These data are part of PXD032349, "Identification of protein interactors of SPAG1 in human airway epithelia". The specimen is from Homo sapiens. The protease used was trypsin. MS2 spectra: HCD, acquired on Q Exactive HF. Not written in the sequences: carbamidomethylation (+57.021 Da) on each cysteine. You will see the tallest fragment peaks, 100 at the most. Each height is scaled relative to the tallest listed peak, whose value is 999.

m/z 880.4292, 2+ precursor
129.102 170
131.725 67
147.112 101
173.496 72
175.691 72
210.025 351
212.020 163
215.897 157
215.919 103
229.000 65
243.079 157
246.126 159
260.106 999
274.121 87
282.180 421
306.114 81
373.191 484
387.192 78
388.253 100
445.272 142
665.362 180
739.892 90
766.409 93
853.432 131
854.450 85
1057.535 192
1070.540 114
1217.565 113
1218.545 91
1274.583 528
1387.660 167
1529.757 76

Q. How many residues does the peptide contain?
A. Residue count: 17.

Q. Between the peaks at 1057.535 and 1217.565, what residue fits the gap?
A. That is a gap of 160.030, so it matches cysteine (C) with carbamidomethylation (residue mass 160.031).

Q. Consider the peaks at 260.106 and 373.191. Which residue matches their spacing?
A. A difference of 113.085 is observed; it matches leucine or isoleucine (L/I), residue mass 113.084.

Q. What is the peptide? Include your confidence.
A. VCLIGCGFSTGYGAAVK - high, 99%

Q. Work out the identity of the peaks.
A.
260.106  b2
1274.583  y13
373.191  b3
1057.535  y11
665.362  y7
129.102  y1-H2O
1387.660  y14
246.126  int(CL-CO)
445.272  y5
853.432  y9
1217.565  y12
147.112  y1
388.253  y4
766.409  y8
274.121  int(CL)

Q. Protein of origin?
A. All-trans-retinol dehydrogenase [NAD(+)] ADH7 (ADH7, P40394), residues 181 to 197.